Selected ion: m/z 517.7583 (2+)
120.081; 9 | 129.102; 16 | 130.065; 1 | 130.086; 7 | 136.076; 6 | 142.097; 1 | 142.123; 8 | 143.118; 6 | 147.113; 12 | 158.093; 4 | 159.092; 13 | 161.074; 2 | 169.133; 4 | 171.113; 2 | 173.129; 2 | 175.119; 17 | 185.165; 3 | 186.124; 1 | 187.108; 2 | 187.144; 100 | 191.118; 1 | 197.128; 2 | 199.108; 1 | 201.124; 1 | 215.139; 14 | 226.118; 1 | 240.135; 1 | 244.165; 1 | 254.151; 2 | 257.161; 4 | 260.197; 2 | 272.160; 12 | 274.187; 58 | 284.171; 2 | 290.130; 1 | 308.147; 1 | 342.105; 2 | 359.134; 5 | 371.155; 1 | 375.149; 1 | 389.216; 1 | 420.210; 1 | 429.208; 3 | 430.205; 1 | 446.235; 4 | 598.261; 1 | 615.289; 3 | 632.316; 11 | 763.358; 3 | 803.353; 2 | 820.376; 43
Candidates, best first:
1. TIGMWGDVR (99%)
Mods: none
Calculated mass: 1033.5015 Da
Share of listed intensity explained: 78%
Bond coverage: 7 of 8
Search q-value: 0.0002
Protein: Phosphoribulokinase/uridine kinase family protein (TDE_2289, Q73KC9)
Precursor neutral mass: 1033.502 Da
Residues whose order the peaks leave open: T1-I2
Peaks accounted for:
y_1: 175.12
y_2: 274.19
y_3: 389.22
y_4: 446.24
y_5: 632.32
y_6: 763.36
y_7: 820.38
b_2: 215.14
b_3: 272.16
y_1-NH3: 158.09
y_2-NH3: 257.16
y_4-NH3: 429.21
y_5-NH3: 615.29
y_5-NH3(2+): 308.15
y_7-NH3: 803.35
b_2-H2O: 197.13
b_3-H2O: 254.15
a_2: 187.14
a_3: 244.17
internal-IG-CO: 143.12
internal-IG: 171.11
internal-WGD: 359.13
internal-GMW: 375.15
immonium W: 159.09

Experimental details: Species of origin: Treponema denticola ATCC 35405. Conditions of this sample: strain: ATCC 35405. Digestion enzyme: trypsin. These spectra were measured on Q Exactive.